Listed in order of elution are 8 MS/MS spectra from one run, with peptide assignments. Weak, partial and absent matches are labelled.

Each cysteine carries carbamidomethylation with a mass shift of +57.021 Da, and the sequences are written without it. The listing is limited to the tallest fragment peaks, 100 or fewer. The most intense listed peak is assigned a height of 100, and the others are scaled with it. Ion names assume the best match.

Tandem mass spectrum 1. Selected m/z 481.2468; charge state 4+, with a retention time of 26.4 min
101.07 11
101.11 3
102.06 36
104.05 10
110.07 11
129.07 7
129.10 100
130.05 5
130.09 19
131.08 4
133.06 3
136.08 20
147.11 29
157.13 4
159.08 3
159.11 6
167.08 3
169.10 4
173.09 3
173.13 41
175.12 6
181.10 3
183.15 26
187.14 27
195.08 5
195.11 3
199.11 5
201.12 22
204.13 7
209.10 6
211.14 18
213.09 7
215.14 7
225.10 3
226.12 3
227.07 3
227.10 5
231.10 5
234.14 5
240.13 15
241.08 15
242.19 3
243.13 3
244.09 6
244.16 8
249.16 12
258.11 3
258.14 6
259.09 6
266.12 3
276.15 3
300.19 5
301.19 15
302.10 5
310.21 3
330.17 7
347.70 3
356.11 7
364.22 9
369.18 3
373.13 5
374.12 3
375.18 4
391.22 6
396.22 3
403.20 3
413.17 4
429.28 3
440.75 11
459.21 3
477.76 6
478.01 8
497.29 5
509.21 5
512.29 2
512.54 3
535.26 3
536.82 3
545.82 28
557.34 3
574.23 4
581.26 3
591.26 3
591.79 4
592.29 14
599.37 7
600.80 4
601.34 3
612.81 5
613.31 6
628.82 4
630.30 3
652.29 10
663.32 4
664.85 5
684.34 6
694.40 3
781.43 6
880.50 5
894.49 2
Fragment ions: y1 147.11; y2 204.13; y3 301.19; y4 429.28; y5 557.34; y6 694.40; y6^2 347.70; y7 781.43; y7^2 391.22; y8 880.50; y8^2 440.75; y9^2 497.29; y10^2 545.82; y10^3 364.22; b2 201.12; b3 330.17; b4 459.21; b5 574.23; b16^3 592.29; y1-H2O 129.10; y1-NH3 130.09; y10-H2O^2 536.82; y11-H2O^2 601.34; a2 173.13; internal IVS 300.19; internal PIV 310.21; internal EED-H2O 356.11; internal EDQ 373.13; internal EED 374.12; immonium Q 101.07; immonium K 101.11; immonium E 102.06; immonium H 110.07
Interpretation: SLEEDQEPIVSHQKPGK via the M+1 peak (90%)
Taxon: Homo sapiens; Residues whose order the peaks leave open: S1-L2, Q6-E7

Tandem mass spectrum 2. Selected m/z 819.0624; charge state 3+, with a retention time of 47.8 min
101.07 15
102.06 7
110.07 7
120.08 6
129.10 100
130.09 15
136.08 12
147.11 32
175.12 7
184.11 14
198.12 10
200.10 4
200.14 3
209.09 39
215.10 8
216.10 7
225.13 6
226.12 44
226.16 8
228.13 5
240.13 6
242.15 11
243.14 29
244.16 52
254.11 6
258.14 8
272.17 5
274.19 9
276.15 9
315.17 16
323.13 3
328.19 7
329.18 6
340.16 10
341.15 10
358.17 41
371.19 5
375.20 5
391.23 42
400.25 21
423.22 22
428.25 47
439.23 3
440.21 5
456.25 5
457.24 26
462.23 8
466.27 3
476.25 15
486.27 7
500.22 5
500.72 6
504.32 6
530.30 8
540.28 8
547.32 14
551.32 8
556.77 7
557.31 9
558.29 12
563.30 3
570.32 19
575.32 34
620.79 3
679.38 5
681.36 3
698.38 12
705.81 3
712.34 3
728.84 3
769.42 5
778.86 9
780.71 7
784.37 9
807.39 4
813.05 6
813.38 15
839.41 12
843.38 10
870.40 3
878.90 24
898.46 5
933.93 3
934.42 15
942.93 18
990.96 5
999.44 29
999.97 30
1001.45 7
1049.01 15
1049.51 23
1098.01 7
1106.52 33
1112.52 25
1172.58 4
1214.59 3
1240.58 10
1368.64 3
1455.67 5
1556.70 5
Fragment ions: y1 147.11; y2 276.15; y3 423.22; y4 551.32; y5 679.38; y6 839.41; y7 999.44; y7^2 500.22; y8 1112.52; y8^2 556.77; y9 1240.58; y9^2 620.79; y10 1368.64; y11 1455.67; y12 1556.70; y12^2 778.86; y13^2 843.38; y14^2 878.90; y15^2 942.93; y17^2 1049.01; y18^2 1106.52; y19^3 780.71; b2 243.14; b3 358.17; b4 457.24; b5 570.32; b6 698.38; b7 769.42; b8 898.46; b11 1214.59; y1-H2O 129.10; y1-NH3 130.09; y2-H2O 258.14; y14-NH3^2 870.40; y15-H2O^2 933.93; y15-NH3^2 934.42; y16-NH3^2 990.96; y18-NH3^2 1098.01; b2-H2O 225.13; b2-NH3 226.12; b3-H2O 340.16; b3-NH3 341.15; b4-H2O 439.23; b4-NH3 440.21; b6-NH3 681.36; precursor-NH3^3 813.05; internal QA 200.10; internal DV 215.10; internal SQ 216.10; internal LQ 242.15; internal DVL 328.19; internal DVLQ 456.25; immonium Q 101.07; immonium E 102.06; immonium F 120.08; y7^2 isotope 500.72; precursor-NH3^3 isotope 813.38; y17^2 isotope 1049.51
Interpretation: NKDVLQAETSQQLCCQKFEK via the M+1 peak (90%)
Taxon: Homo sapiens; Residues whose order the peaks leave open: none

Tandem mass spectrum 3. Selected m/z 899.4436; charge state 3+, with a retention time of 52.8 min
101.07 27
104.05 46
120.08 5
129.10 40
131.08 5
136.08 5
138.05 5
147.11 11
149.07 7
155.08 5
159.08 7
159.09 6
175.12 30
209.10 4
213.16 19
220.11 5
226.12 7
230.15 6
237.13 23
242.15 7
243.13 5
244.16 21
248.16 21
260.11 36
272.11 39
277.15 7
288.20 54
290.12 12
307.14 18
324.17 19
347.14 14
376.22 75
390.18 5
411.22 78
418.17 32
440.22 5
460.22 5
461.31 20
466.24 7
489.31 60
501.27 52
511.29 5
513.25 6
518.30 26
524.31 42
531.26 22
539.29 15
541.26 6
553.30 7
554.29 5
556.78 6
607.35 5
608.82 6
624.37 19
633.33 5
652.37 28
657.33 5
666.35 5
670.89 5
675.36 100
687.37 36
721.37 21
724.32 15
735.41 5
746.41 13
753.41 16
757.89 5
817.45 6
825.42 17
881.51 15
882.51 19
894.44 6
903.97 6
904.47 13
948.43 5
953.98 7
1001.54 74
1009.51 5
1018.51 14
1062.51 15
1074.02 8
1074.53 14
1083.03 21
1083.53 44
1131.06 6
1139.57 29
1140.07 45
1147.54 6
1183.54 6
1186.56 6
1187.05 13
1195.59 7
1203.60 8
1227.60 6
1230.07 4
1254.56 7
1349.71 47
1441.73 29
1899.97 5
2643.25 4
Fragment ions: y1 175.12; y4 518.30; y5 633.33; y6 746.41; y7 817.45; y8 904.47; y9 1001.54; y9^2 501.27; y11^2 608.82; y14 1441.73; y14^2 721.37; y16^2 825.42; y19^2 953.98; y20^2 1018.51; y21^2 1083.03; y22^2 1139.57; y23^2 1203.60; b2 159.08; b3 290.12; b4 418.17; b5 531.26; b11 1183.54; y10-NH3^2 556.78; y20-H2O^2 1009.51; y21-H2O^2 1074.02; y22-NH3^2 1131.06; b3-H2O 272.11; b5-H2O 513.25; a2 131.08; a4 390.18; internal APG 226.12; internal SMQ 347.14; internal SMQL 460.22; immonium Q 101.07; immonium M 104.05; y21-H2O^2 isotope 1074.53; y21^2 isotope 1083.53; y22^2 isotope 1140.07
Interpretation: ASMQLEETGVHAPGASQPSALDQSKR via the M+1 peak (90%)
Taxon: Homo sapiens; Residues whose order the peaks leave open: A1-S2, T8-V10, P13-A15, S16-Q17, Q23-K25

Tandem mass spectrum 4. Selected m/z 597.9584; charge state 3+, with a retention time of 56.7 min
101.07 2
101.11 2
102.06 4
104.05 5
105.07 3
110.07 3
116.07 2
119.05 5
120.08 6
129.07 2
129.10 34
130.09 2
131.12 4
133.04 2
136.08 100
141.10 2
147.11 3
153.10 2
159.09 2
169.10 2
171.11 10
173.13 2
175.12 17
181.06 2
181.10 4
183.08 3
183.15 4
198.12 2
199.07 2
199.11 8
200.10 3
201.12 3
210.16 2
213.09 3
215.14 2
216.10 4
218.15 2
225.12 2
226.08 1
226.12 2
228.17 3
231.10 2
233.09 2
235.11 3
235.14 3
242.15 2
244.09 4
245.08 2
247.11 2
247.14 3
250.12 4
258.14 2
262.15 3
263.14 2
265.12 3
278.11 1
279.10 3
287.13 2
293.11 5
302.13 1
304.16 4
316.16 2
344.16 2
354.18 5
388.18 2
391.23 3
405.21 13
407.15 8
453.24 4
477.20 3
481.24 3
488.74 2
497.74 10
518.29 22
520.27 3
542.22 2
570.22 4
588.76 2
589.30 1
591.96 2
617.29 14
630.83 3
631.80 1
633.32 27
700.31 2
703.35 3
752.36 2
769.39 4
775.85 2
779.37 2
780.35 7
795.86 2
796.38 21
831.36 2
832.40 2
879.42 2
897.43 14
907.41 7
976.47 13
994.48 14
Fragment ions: y1 175.12; y2 304.16; y3 405.21; y4 518.29; y5 633.32; y6 796.38; y7 897.43; y8 994.48; y8^2 497.74; b2 228.17; b3 391.23; b4 520.27; y2-NH3 287.13; y3-NH3 388.18; y7-H2O 879.42; y8-H2O 976.47; y8-H2O^2 488.74; b2-H2O 210.16; b5-NH3 617.29; b6-H2O 779.37; b6-NH3 780.35; a1 101.11; internal PT-CO 171.11; internal PT-H2O 181.10; internal PT 199.11; internal TE-H2O 213.09; internal LT 215.14; internal EN-CO 216.10; internal EN-H2O 226.08; internal TE 231.10; internal VY-CO 235.14; internal EN 244.09; internal TY-H2O 247.11; internal NY-CO 250.12; internal VY 263.14; internal TY 265.12; internal NY 278.11; internal YD 279.10; internal YE 293.11; internal YEN 407.15; internal PTYD 477.20; internal YENY 570.22; immonium E 102.06; immonium Y 136.08
Interpretation: KVYENYPTYDLTER via the M+1 peak (90%)
Taxon: Homo sapiens; Residues whose order the peaks leave open: K1-V2, N5-Y6

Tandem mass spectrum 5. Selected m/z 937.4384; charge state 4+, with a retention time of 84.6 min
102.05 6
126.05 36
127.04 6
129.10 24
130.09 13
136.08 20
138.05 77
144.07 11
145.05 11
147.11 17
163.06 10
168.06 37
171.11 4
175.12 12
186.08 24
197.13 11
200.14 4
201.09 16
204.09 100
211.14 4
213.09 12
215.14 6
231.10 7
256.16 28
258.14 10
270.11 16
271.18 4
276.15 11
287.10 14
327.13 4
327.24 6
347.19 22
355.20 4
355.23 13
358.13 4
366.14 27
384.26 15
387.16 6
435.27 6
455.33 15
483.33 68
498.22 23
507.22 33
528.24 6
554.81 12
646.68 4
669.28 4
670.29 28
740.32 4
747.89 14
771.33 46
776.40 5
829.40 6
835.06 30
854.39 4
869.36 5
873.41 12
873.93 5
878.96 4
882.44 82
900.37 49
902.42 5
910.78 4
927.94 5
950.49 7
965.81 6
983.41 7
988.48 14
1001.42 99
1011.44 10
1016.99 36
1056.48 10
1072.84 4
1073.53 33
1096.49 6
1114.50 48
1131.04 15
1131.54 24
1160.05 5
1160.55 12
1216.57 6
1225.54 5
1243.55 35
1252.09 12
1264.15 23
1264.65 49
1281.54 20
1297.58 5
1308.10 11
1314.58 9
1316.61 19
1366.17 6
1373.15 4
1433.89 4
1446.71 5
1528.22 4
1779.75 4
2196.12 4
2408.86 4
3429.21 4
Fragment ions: y1 147.11; y2 276.15; y3 347.19; y4 507.22; y5 670.29; y6 771.33; y7 900.37; y8 1001.42; y9 1114.50; y10 1243.55; y11 1314.58; b2 200.14; b3 271.18; b4 384.26; b5 483.33; b10^2 554.81; b14^2 747.89; b15^2 776.40; b17^2 882.44; b19^2 988.48; b20^2 1016.99; b21^2 1073.53; b22^2 1131.04; b24^2 1216.57; b25^2 1252.09; b25^3 835.06; b26^2 1316.61; b27^2 1373.15; y1-H2O 129.10; y1-NH3 130.09; y2-H2O 258.14; y8-H2O 983.41; y9-H2O 1096.49; y10-H2O 1225.54; b26-NH3^2 1308.10; a5 455.33; internal GL 171.11; internal VP 197.13; internal AE 201.09; internal PD 213.09; internal LT 215.14; internal TE 231.10; internal AAL 256.16; internal GPD 270.11; internal DGN 287.10; internal AALV 355.23; internal DGNA 358.13; internal PDGLD 498.22; immonium E 102.05; immonium Y 136.08; b22^2 isotope 1131.54
Interpretation: KAALVPNEERPMGTGPDPDGLDGNAELTETYCAEK via the M+1 peak (90%)
Taxon: Homo sapiens; Residues whose order the peaks leave open: K1-A2, P6-R10, P11-T14, P16-D17, P18-D19, G23-N24

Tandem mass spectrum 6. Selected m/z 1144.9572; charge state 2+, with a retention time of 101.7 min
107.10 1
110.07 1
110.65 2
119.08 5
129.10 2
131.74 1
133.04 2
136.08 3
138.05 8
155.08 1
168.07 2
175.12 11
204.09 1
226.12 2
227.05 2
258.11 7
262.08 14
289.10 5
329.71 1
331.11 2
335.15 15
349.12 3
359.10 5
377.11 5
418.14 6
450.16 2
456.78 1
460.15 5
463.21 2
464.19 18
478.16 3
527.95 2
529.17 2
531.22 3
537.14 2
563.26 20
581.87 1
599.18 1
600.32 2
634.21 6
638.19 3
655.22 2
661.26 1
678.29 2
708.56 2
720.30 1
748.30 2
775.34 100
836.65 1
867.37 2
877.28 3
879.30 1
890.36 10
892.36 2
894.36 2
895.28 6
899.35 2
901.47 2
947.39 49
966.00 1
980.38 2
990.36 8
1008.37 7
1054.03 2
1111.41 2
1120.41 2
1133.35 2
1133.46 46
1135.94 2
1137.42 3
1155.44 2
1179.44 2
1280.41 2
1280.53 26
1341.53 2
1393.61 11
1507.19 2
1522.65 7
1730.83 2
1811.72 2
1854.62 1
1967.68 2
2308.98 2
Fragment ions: y1 175.12; y2 335.15; y3 464.19; y4 563.26; y5 678.29; y6 775.34; y7 890.36; y8 947.39; y9 1133.46; y10 1280.53; y11 1393.61; y12 1522.65; b2 262.08; b3 349.12; b4 478.16; b5 638.19; b7 895.28; b8 1008.37; b9 1155.44; b10 1341.53; y5-NH3 661.26; b3-H2O 331.11; b4-H2O 460.15; b7-H2O 877.28; b8-H2O 990.36; b9-H2O 1137.42; a4 450.16; a8 980.38; precursor-NH3^2 1135.94; internal QE 258.11; internal CQ 289.10; internal CSE-H2O 359.10; internal CSE 377.11; internal ECQ 418.14; internal CQEL 531.22; internal CSEC 537.14; immonium C(cam) 133.04
Interpretation: TCSECQELFWGDPDVECR via the M+1 peak (90%)
Taxon: Homo sapiens; Residues whose order the peaks leave open: T1-C2

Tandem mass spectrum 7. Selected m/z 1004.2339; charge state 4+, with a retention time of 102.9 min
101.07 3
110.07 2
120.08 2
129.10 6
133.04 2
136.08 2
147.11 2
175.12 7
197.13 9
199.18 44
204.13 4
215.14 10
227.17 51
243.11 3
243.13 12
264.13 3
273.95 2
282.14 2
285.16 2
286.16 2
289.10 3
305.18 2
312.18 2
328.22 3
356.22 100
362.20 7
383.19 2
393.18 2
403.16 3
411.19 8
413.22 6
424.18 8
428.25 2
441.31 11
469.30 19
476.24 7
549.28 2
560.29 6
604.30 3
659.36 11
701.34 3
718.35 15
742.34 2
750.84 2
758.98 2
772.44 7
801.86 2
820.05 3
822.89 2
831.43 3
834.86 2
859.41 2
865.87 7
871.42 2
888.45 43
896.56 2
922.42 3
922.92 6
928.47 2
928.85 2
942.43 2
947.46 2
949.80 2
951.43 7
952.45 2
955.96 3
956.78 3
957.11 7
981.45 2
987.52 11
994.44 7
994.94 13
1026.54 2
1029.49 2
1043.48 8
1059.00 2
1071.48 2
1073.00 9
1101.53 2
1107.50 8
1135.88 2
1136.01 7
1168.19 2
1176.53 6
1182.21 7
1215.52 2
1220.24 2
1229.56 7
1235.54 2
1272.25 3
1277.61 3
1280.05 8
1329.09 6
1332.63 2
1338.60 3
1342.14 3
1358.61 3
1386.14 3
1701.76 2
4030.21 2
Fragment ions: y1 147.11; y2 204.13; y3 305.18; y4 362.20; y5 476.24; y6 604.30; y7 718.35; y8 831.43; y9 888.45; y10 987.52; y13 1332.63; y17^2 822.89; y35^3 1182.21; b2 227.17; b3 356.22; b4 469.30; y1-H2O 129.10; y9-NH3 871.42; y11-H2O^2 549.28; b13-NH3^2 701.34; a2 199.18; a3 328.22; a4 441.31; internal LE-CO 215.14; internal NQ 243.11; internal LE 243.13; internal QVG 285.16; internal CQ 289.10; internal PGPGD 424.18; immonium Q 101.07; immonium H 110.07; immonium F 120.08; immonium C(cam) 133.04
Interpretation: ILEIPGPGDNQHFGDLHQTELGPSGAGCQVGINQNGTGK via the M+1 peak (40%) or ILEIPGPGDN(deam)QHFGDLHQTELGPSGAGCQVGINQNGTGK (20%) or ILEIPGPGDNQHFGDLHQ(deam)TELGPSGAGCQVGINQNGTGK (15%) or ILEIPGPGDNQ(deam)HFGDLHQTELGPSGAGCQVGINQNGTGK (15%)
Taxon: Homo sapiens

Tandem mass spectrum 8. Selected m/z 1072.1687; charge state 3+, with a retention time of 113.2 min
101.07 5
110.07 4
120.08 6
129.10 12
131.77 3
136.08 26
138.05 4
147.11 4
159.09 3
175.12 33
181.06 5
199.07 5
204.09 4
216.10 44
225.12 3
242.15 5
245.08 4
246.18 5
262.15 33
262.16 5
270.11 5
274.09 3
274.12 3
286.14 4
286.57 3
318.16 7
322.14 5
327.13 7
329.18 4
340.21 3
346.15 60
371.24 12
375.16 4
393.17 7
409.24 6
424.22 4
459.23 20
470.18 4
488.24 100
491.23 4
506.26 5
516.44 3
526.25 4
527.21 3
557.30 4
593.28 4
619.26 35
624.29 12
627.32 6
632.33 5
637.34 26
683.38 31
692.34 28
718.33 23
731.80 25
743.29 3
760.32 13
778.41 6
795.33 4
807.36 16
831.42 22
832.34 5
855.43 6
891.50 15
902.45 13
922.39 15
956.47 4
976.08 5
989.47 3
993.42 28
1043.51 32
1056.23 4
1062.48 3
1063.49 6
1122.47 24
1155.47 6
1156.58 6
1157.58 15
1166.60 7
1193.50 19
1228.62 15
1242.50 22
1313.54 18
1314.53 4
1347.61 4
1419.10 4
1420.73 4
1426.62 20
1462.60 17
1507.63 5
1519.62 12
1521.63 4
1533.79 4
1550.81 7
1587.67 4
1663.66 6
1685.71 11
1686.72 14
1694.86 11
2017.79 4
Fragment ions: y1 175.12; y2 262.15; y4 488.24; y5^2 318.16; y6 692.34; y7 807.36; y8 922.39; y9 993.42; y10 1122.47; y11 1193.50; y14 1462.60; y14^2 731.80; y15 1519.62; y15^2 760.32; y17 1663.66; y17^2 832.34; b2 216.10; b3 329.18; b7 778.41; b8 891.50; b12^2 632.33; b15 1550.81; b17 1694.86; y16-NH3^2 795.33; b2-NH3 199.07; b15-NH3 1533.79; internal QL 242.15; internal PGD 270.11; internal GLD 286.14; internal GPGD 327.13; internal PGDAE 470.18; immonium Q 101.07; immonium H 110.07; immonium F 120.08
Interpretation: SQLQALHIGLDSSSIGSGPGDAEADDGFPESR via the M+1 peak (90%)
Taxon: Homo sapiens; Residues whose order the peaks leave open: S1-Q2, Q4-H7, G9-S12, S13-I15, G16-S17, P19-D21, P29-E30

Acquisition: This sample is of Homo sapiens origin. Experimental condition: method: strong cation exchange fractionation; extract: strong cation exchange peptide fraction; fraction: SCX fraction 5. Enzyme: trypsin. The experiment used HCD for fragmentation.